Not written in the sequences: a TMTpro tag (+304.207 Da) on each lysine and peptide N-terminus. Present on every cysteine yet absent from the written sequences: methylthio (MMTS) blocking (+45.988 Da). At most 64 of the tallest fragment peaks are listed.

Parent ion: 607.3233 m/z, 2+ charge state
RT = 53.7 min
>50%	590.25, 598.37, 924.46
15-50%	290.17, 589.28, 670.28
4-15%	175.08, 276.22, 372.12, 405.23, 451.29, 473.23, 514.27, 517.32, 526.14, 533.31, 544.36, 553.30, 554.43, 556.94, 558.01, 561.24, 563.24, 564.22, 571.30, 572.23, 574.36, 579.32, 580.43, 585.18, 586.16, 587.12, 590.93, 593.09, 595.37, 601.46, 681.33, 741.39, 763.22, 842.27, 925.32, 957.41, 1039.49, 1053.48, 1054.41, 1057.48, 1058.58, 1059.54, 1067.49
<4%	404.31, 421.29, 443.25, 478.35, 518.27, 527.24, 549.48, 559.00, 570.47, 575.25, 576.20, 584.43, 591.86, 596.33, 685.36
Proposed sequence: VEYLDDR [confident]
Modifications: only the fixed ones
Formula: C47[13C]7H85N11[15N]2O18
Calculated monoisotopic mass: 1212.6311 Da
Precursor error: +0.8 ppm
Matched intensity: 31%
Bonds covered: 5 of 6
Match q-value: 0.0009
Stretches of unproven order: Y3-L4
Peaks accounted for: 175.08: y(1); 290.17: y(2); 404.31: b(1); 405.23: y(3); 533.31: b(2); 598.37: p-H2O++; 681.33: y(5); 924.46: b(5); 925.32: b(5) isotope; 1039.49: b(6)

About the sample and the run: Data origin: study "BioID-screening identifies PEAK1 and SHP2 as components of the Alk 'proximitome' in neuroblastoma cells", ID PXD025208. The sample was taken from Homo sapiens. The study used BioID proximity labelling to identify proteins near the receptor tyrosine kinase ALK in neuroblastoma cells. Cells expressing inducible ALK-BirA* fusions were stimulated with ALKAL ligands with or without the ALK inhibitor lorlatinib. Biotinylated proteins were pulled down and quantified by TMT multiplexing. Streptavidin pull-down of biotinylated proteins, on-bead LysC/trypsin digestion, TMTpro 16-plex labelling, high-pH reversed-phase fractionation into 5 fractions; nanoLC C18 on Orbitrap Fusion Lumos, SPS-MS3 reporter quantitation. Conditions of this sample: strain: neuroblastoma cell line expressing inducible ALK-BirA*; material: cells; extract: streptavidin pull-down of biotinylated proteins. The peptides come from proteins digested with trypsin. Recorded with CID fragmentation (instrument: Orbitrap Fusion Lumos). Expect fragment mass errors of up to 0.5 m/z.